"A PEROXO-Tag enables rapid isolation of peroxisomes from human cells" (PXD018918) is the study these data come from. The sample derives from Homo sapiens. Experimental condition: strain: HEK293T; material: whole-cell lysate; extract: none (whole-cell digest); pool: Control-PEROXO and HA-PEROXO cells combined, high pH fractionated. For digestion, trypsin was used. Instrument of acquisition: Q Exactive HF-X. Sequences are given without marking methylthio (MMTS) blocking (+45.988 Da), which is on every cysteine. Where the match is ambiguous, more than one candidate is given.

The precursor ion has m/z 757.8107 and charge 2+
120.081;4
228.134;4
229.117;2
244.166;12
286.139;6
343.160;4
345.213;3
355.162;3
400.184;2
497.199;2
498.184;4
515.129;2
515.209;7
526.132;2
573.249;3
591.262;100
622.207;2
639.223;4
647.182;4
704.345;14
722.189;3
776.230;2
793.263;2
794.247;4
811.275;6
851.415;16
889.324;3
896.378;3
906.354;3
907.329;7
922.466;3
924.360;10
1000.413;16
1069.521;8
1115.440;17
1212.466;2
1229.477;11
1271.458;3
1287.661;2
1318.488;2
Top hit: GDLNDCFIPCTPK
How sure: very strong, 99%
Mass error: -0.3 ppm
Intensity explained: 88%
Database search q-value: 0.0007
Observed mass: 1513.607 Da
Residues the ladder does not order: G1-L3, P9-C10, P12-K13
Peak annotations: 120.081 -> Imm-F, 228.134 -> int. LN, 229.117 -> int. DL, 244.166 -> y(2), 286.139 -> b(3), 343.160 -> int. DLN, 345.213 -> y(3), 400.184 -> b(4), 497.199 -> b(5)-18, 498.184 -> b(5)-17, 515.209 -> b(5), 573.249 -> y(5)-18, 591.262 -> y(5), 647.182 -> b(6)-17, 704.345 -> y(6), 793.263 -> b(7)-18, 794.247 -> b(7)-17, 811.275 -> b(7), 851.415 -> y(7), 906.354 -> b(8)-18, 907.329 -> b(8)-17, 924.360 -> b(8), 1000.413 -> y(8), 1115.440 -> y(9), 1212.466 -> y(10)-17, 1229.477 -> y(10), 1271.458 -> b(11)